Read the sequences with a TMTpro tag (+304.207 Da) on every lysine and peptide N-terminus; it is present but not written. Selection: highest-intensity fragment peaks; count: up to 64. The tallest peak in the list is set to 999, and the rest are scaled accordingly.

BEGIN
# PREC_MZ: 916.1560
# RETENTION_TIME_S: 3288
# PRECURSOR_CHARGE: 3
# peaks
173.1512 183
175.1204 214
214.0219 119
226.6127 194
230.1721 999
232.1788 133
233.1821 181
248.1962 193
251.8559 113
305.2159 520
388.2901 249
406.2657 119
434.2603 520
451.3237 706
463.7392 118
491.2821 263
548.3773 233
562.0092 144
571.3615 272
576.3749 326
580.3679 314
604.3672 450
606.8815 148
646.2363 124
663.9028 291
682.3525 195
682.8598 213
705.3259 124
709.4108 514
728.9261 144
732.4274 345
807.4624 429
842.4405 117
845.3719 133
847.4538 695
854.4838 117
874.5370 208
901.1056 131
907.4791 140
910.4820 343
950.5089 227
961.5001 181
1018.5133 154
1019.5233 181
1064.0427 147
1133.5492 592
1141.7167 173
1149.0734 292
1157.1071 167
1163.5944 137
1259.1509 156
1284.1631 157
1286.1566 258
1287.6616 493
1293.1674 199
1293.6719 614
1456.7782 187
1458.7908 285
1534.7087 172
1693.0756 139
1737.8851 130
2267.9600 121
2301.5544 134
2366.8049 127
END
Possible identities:
#1 EGLQDNGDGTENAKEEK - 99%
Chemical formula: C96[13C]21H191N25[15N]6O43; Calculated mass: 2745.4239 Da; Precursor mass error: +8.1 ppm; Bond coverage: 14 of 16; Order not fixed by the main ion series: G9-E11
Fragment annotation: tag ion at 305.22; a1 at 406.27; b1 at 434.26; y1 at 451.32; b2 at 491.28; y4²⁺ at 571.36; a3 at 576.37; y2 at 580.37; b3 at 604.37; y5²⁺ at 606.88; y6²⁺ at 663.90; y3 at 709.41; b4 at 732.43; y9²⁺ at 807.46; b5 at 847.45; parent-NH3³⁺ at 910.48; y12²⁺ at 950.51; b6 at 961.50; b7 at 1018.51; b14²⁺ at 1019.52; b8 at 1133.55; y4 at 1141.72; y16²⁺ at 1157.11; b12 at 1534.71

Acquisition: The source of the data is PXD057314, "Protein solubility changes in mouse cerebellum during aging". Origin (species): Mus musculus. The study examines how protein solubility in mouse cerebellum changes with age, profiling soluble and insoluble (insolubilome) tissue fractions. Samples were pooled in one 18-plex TMT set, and each run is one basic pH reverse phase fraction of that pooled mix. Enzymatic digestion was performed using trypsin. The mass spectrometer used was Orbitrap Exploris 480, with HCD as the fragmentation method.